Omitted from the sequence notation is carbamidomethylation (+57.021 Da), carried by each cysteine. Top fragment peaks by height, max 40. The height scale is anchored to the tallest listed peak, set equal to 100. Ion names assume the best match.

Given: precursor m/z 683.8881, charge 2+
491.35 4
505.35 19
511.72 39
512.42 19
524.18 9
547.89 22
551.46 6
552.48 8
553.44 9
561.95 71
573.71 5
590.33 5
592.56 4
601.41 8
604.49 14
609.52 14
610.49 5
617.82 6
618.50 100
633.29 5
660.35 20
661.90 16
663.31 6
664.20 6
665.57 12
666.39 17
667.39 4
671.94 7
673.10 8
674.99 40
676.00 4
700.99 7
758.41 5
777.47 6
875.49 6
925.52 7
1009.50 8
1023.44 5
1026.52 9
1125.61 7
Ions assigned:
b11++: 561.95
y5: 609.52
y5 isotope: 610.49
b12++: 618.50
parent-H2O++: 674.99
b8: 758.41
y9: 925.52
y10: 1026.52
y11: 1125.61
Proposed peptide: KIVTGGSDNHLIL
Est. probability: 99%
PTMs: none | Precursor error: +0.0 ppm | Bonds covered: 6 of 12 | Protein match: Serine hydroxymethyltransferase, cytosolic (SHMT1, P34896) | Position in protein: 348-360 | Species: Homo sapiens | Neutral mass: 1365.762 Da

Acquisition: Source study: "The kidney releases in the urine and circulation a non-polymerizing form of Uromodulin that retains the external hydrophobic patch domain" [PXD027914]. The sample originates from Homo sapiens. Experimental condition: method: Orbitrap Fusion Lumos, chymotrypsin digest, CID. Digestion: chymotrypsin. The method of fragmentation was CID. Fragment m/z values are accurate only to about 0.5.